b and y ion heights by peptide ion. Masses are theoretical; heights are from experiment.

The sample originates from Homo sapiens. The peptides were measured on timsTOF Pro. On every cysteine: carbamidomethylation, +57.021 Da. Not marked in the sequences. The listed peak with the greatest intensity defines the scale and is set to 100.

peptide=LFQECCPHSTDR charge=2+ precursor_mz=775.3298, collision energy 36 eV
261.160 28 b_2+
290.146 26 y_2+
389.218 32 b_3+
391.194 25 y_3+
478.226 48 y_4+
518.261 32 b_4+
615.284 41 y_5+
678.292 21 b_5+
712.337 100 y_6+
838.322 24 b_6+
872.368 38 y_7+
1032.399 45 y_8+
1072.434 20 b_8+
1159.466 5 b_9+
1161.441 22 y_9+
1289.500 22 y_10+
1375.541 18 b_11+
1436.568 9 y_11+

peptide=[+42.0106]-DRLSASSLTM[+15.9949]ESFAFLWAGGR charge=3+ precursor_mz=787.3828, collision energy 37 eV
330.185 56 y_6++
360.199 89 y_4+
514.262 20 b_4+
546.278 66 y_5+
560.769 49 b_10++
585.299 49 b_5+
625.290 42 b_11++
659.362 30 y_6+
668.806 67 b_12++
759.363 100 b_7+
777.859 59 b_14++
806.431 20 y_7+
872.447 50 b_8+
877.468 42 y_8+
973.495 41 b_9+
1024.536 32 y_9+
1111.568 27 y_10+
1120.530 49 b_10+

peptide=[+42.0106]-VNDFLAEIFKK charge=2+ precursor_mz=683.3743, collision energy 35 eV
275.208 35 y_2+
371.156 84 b_3+
422.276 71 y_3+
518.225 100 b_4+
535.360 30 y_4+
631.309 16 b_5+
664.403 42 y_5+
702.346 48 b_6+
735.440 68 y_6+
831.388 28 b_7+
848.524 75 y_7+
944.472 13 b_8+
995.592 16 y_8+
1110.619 37 y_9+
1219.636 23 b_10+
1224.662 48 y_10+

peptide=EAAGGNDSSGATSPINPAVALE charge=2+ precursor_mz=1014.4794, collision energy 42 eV
332.182 88 y_3+
599.340 20 y_6+
713.383 100 y_7+
917.360 18 b_11+
1105.439 50 b_13+
1315.576 18 b_15+
1429.619 71 b_16+

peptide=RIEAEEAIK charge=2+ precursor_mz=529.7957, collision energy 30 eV
260.197 40 y_2+
331.234 16 y_3+
399.235 19 b_3+
460.277 22 y_4+
470.272 20 b_4+
589.319 10 y_5+
599.315 50 b_5+
660.356 9 y_6+
728.357 86 b_6+
789.399 8 y_7+
799.394 100 b_7+
902.483 3 y_8+
912.479 26 b_8+

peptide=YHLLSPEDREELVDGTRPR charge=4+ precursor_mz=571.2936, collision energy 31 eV
293.675 61 y_5++
301.130 95 b_2+
400.722 47 y_7++
414.214 100 b_3+
428.273 35 y_3+
457.264 44 y_8++
527.298 22 b_4+
529.320 17 y_4+
556.280 22 b_9++
586.307 64 y_10++
586.342 15 y_5+
614.330 24 b_5+
664.357 7 y_11++
685.323 70 b_11++
701.369 31 y_6+
721.871 41 y_12++
800.437 28 y_7+
834.919 19 y_14++
877.423 15 b_15++
878.435 27 y_15++
934.977 38 y_16++
991.519 34 y_17++
1042.564 23 y_9+

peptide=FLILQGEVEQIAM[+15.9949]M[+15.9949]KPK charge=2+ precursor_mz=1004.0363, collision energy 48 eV
261.160 96 b_2+
372.261 18 y_3+
374.244 100 b_3+
487.328 39 b_4+
666.331 84 y_5+
672.408 49 b_6+
737.368 16 y_6+
850.453 33 y_7+
1029.562 15 b_9+
1157.620 40 b_10+

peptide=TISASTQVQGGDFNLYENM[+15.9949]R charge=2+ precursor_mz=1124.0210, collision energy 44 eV
215.139 35 b_2+
302.171 25 b_3+
322.154 25 y_2+
373.208 34 b_4+
436.197 62 y_3+
460.240 33 b_5+
561.288 30 b_6+
565.240 100 y_4+
689.346 46 b_7+
728.303 69 y_5+
788.415 58 b_8+
841.387 31 y_6+
916.473 26 b_9+
955.430 40 y_7+
973.495 26 b_10+
1030.516 25 b_11+
1102.499 18 y_8+
1145.543 19 b_12+
1217.526 16 y_9+
1274.547 26 y_10+
1292.612 24 b_13+
1331.568 34 y_11+
1459.627 19 y_12+
1519.739 21 b_15+
1558.695 13 y_13+
1682.802 8 b_16+
1686.754 7 y_14+

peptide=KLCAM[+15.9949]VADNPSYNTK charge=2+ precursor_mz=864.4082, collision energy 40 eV
242.186 65 b_2+
248.160 75 y_2+
362.203 62 y_3+
402.217 21 b_3+
473.254 66 b_4+
525.267 43 y_4+
612.299 35 y_5+
620.289 32 b_5+
709.352 100 y_6+
719.358 53 b_6+
790.395 22 b_7+
823.394 78 y_7+
905.422 41 b_8+
938.421 44 y_8+
1009.458 41 y_9+
1019.465 32 b_9+
1108.527 20 y_10+
1116.518 38 b_10+
1203.550 24 b_11+
1255.562 8 y_11+
1326.599 9 y_12+
1366.613 26 b_12+
1486.630 17 y_13+

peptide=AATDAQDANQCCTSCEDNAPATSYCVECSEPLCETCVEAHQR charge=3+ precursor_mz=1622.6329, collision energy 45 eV
303.178 74 y_2+
673.279 45 b_7+
744.316 20 b_8+
858.377 75 y_14++
986.417 37 b_10+
1129.505 28 y_9+
1257.511 58 y_20++
1484.620 100 y_25++

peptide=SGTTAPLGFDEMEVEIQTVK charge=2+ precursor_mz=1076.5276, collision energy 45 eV
246.181 20 y_2+
347.156 68 b_4+
347.229 65 y_3+
418.193 43 b_5+
475.287 100 y_4+
515.246 46 b_6+
588.372 30 y_5+
628.330 35 b_7+
685.352 8 b_8+
717.414 26 y_6+
816.483 9 y_7+
832.420 28 b_9+
945.525 34 y_8+
947.447 8 b_10+
1076.490 31 b_11+
1076.566 41 y_9+
1205.608 17 y_10+
1207.530 14 b_12+
1320.635 45 y_11+
1336.573 9 b_13+
1467.704 33 y_12+